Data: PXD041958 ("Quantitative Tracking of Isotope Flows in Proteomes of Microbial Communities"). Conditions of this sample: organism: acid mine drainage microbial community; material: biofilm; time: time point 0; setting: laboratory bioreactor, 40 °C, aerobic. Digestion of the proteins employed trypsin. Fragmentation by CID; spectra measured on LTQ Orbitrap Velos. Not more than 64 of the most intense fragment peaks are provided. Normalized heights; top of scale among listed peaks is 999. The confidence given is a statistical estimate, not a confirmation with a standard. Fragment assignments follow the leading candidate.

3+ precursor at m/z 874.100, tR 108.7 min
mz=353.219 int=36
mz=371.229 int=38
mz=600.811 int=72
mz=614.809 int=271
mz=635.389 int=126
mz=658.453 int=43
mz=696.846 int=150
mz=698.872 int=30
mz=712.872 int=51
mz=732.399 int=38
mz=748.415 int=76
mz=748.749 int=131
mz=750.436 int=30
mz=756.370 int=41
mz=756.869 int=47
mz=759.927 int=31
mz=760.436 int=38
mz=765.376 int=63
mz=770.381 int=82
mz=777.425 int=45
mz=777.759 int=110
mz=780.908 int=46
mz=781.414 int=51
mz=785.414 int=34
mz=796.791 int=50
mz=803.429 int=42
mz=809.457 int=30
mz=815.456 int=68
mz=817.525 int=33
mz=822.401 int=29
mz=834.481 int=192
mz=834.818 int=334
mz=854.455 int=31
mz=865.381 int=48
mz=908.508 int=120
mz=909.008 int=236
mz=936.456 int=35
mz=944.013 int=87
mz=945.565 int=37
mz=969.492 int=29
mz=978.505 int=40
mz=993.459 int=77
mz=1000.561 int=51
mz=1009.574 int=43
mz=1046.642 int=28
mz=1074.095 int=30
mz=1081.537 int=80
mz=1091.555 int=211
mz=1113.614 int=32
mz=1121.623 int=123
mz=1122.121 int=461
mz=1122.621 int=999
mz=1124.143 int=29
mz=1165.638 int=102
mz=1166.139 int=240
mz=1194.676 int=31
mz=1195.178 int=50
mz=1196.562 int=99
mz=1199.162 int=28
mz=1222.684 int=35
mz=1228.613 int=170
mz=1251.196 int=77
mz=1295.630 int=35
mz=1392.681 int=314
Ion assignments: 614.809 is b10++, 635.389 is y5+, 696.846 is y12++, 712.872 is b12++, 732.399 is y6-H2O+, 756.370 is y13-H2O++, 756.869 is y13-NH3++, 765.376 is y13++, 770.381 is b13++, 865.381 is b7+, 993.459 is b17++, 1081.537 is y9+, 1091.555 is b9+, 1196.562 is y10+, 1228.613 is b10+, 1295.630 is y11+, 1392.681 is y12+
Leading candidate: APFYRDDILHPVDCVEDFLISR
Assignment confidence: low
Alternative assignments: APFYRDDLLHPVDCVEDFLISR (low)